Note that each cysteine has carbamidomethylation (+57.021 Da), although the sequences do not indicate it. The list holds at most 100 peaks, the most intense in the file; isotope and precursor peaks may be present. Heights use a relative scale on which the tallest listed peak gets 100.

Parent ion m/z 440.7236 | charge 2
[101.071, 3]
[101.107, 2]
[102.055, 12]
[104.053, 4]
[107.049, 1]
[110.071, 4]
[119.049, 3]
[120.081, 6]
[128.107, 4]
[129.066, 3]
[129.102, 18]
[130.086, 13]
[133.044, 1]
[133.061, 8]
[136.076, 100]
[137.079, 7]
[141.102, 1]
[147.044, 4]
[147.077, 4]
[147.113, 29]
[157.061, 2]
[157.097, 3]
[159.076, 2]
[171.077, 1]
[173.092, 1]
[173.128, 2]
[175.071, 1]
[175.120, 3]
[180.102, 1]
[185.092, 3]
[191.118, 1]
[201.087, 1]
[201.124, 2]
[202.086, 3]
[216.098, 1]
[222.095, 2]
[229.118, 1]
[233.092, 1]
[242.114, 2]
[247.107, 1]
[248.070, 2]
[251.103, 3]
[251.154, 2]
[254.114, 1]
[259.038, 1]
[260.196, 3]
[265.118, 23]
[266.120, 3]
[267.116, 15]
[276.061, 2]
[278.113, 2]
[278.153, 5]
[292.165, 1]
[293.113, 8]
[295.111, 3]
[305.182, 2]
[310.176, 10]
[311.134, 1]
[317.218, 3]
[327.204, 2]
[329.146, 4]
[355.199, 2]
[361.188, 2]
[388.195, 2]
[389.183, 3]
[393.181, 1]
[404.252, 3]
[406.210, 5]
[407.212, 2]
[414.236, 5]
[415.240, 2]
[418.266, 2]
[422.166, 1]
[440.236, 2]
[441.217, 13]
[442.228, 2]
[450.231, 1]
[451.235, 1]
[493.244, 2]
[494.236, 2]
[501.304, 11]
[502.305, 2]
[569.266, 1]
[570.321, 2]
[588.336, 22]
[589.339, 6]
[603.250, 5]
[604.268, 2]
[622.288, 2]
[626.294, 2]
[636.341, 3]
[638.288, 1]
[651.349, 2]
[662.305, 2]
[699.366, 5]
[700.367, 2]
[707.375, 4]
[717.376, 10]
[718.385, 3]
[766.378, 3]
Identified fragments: y1 = 147.11, y2 = 260.20, y3 = 317.22, y4 = 404.25, y5 = 501.30, y5++ = 251.15, y6 = 588.34, y7 = 717.38, b2 = 293.11, y1-H2O = 129.10, y1-NH3 = 130.09, y6-H2O = 570.32, y7-H2O = 699.37, b6-H2O = 603.25, a2 = 265.12, int SP-CO = 157.10, int SP = 185.09, int PSG = 242.11, int SPSG = 329.15, int PSGI = 355.20, Imm-K = 101.11, Imm-E = 102.06, Imm-Y = 136.08, Imm-Y isotope = 137.08, a2 isotope = 266.12, y5 isotope = 502.31, y6 isotope = 589.34, y7-H2O isotope = 700.37, y7 isotope = 718.39
Peptide candidates:
1. YESPSGIK (almost certain)
Mods: none
Intensity explained: 61%
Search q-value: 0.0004
Observed mass: 879.433 Da
Order taken from the database: none
Likely also present: KYNYGAETNMK (3+, m/z 440.21): y2 = 278.15, b2 = 292.17, b3 = 406.21, y4 = 493.24, y5 = 622.29, b5 = 626.29

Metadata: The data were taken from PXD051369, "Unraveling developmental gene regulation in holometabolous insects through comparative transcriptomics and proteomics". Origin (species): Bombyx mori. Digestion: trypsin. These are HCD spectra acquired on Orbitrap Exploris 480.